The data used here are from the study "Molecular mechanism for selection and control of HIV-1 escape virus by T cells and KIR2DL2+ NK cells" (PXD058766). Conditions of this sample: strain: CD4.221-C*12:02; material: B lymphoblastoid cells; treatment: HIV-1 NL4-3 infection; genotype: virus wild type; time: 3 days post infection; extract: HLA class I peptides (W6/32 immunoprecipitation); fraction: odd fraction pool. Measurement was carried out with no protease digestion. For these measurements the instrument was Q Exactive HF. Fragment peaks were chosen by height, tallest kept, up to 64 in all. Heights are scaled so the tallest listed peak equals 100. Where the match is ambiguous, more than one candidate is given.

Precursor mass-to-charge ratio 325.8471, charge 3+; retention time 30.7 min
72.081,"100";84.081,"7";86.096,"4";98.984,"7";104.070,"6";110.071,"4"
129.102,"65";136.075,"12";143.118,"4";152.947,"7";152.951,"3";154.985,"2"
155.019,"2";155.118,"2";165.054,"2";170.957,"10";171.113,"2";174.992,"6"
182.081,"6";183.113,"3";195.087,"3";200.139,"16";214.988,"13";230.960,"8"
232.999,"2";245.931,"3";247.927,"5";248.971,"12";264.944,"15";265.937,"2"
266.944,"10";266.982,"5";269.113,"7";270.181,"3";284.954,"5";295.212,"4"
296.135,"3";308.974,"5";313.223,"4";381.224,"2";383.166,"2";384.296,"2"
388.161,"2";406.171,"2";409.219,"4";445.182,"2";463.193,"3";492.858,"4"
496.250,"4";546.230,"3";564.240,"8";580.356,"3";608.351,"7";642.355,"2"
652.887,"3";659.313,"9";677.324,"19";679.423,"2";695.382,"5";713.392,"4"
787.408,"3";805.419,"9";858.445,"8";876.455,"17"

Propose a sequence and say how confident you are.
VAKLTGHSY
Assignment confidence: 99%

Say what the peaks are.
Imm-V = 72.081; y6 = 677.324; y8 = 876.455; int. AK = 200.139; Imm-Y = 136.075; y7 = 805.419; y6-H2O = 659.313; y5 = 564.240; y8-H2O = 858.445; y2 = 269.113; Imm-K-NH3 = 84.081; y1 = 182.081; int. LTGH = 409.219; Imm-L/I = 86.096; Imm-H = 110.071; int. AKL = 313.223; a2 = 143.118; y5-H2O = 546.230; int. GH = 195.087; int. TGH = 296.135; y7-H2O = 787.408; y4 = 463.193; y3 = 406.171; b2 = 171.113; int. TGHS = 383.166; y4-H2O = 445.182; y3-H2O = 388.161

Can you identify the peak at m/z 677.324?
You are looking at y6 at m/z 677.324, which corresponds to the last 6 residues (LTGHSY), charge 1+.